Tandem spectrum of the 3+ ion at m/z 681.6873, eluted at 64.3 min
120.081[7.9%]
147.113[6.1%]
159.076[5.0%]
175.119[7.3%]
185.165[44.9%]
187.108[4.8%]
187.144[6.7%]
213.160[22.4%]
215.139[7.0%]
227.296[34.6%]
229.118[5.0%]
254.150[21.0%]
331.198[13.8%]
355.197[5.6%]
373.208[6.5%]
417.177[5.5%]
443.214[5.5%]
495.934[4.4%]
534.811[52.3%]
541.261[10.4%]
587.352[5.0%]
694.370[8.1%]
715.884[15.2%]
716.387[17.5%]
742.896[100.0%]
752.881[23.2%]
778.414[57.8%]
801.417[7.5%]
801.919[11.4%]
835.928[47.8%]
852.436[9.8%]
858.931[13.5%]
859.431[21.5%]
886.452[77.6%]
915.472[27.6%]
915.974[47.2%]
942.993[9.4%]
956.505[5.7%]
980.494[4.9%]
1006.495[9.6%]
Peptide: GTITDAPGFDPLRDAEVLR (prob. 99%)
Molecular formula: C89H143N25O30 | Monoisotopic mass: 2042.0433 Da | Precursor error: -1.6 ppm | Matched intensity: 64% | Bonds covered: 9 of 18 | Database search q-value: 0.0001 | From protein: Annexin A11 (ANXA11, P50995) | Position in protein: 192-210 | Protein's organism: Homo sapiens | Stretches of unproven order: G1-T2, G8-D10, P11-D14, A15-L18
Explained peaks:
120.081[7.9%] = imm F
147.113[6.1%] = n/a
159.076[5.0%] = b2
175.119[7.3%] = y1
185.165[44.9%] = VL-CO internal
187.108[4.8%] = n/a
187.144[6.7%] = TI-CO internal
213.160[22.4%] = VL internal
215.139[7.0%] = TI internal
227.296[34.6%] = n/a
229.118[5.0%] = EV internal
254.150[21.0%] = b3-H2O
331.198[13.8%] = n/a
355.197[5.6%] = b4-H2O
373.208[6.5%] = b4
417.177[5.5%] = PGFD internal
443.214[5.5%] = n/a
495.934[4.4%] = n/a
534.811[52.3%] = y9++
541.261[10.4%] = b6-H2O
587.352[5.0%] = y5
694.370[8.1%] = y12++
715.884[15.2%] = n/a
716.387[17.5%] = n/a
742.896[100.0%] = y13++
752.881[23.2%] = n/a
778.414[57.8%] = y14++
801.417[7.5%] = n/a
801.919[11.4%] = n/a
835.928[47.8%] = y15++
852.436[9.8%] = n/a
858.931[13.5%] = n/a
859.431[21.5%] = n/a
886.452[77.6%] = y16++
915.472[27.6%] = n/a
915.974[47.2%] = n/a
942.993[9.4%] = y17++
956.505[5.7%] = n/a
980.494[4.9%] = n/a
1006.495[9.6%] = n/a

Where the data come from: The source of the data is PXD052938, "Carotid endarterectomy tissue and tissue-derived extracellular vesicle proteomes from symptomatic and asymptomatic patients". Origin (species): Homo sapiens. The sample was digested using trypsin. The mass spectrometer used was Orbitrap Exploris 480, with HCD as the fragmentation method.